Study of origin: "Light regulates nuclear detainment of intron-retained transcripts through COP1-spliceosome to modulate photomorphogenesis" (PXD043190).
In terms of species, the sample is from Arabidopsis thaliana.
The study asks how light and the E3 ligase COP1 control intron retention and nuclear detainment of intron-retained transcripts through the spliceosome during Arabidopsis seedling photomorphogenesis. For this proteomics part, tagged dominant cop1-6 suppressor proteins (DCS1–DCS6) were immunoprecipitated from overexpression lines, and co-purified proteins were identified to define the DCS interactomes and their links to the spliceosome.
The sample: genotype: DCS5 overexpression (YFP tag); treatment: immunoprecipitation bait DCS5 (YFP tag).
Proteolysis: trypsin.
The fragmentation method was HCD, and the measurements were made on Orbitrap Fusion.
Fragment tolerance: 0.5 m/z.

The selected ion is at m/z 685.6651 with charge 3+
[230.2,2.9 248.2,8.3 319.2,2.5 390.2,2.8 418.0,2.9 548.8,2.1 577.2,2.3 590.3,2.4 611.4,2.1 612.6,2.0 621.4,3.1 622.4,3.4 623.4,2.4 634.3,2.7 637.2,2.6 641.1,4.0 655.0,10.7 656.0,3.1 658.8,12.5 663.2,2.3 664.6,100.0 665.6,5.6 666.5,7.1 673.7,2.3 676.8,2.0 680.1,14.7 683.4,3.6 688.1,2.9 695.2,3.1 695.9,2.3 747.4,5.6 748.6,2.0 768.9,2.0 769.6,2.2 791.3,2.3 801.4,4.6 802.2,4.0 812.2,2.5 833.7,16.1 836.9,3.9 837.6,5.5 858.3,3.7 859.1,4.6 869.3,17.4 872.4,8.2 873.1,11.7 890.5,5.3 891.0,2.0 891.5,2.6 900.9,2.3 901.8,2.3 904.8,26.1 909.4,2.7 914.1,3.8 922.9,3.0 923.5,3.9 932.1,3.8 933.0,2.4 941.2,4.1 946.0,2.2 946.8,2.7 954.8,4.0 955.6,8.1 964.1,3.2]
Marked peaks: b15^2+ = 904.8, b14^2+ = 869.3, b13^2+ or y14-H2O^2+ = 833.7, p-H2O^3+ = 680.1, y11^2+ = 655.0, y2 = 248.2, y6 = 666.5, b6 = 747.4, y2-H2O = 230.2, y4 = 390.2, y3 = 319.2, b6 13C = 748.6
Top candidate: RQSM[Oxidation]LDEIERDFEAATK [firm]
Elemental formula: C85H139N25O32S
Calculated monoisotopic mass: 2053.9739 Da
Order not shown by the fragments: R1-D6, E7-D11, F12-E13, T16-K17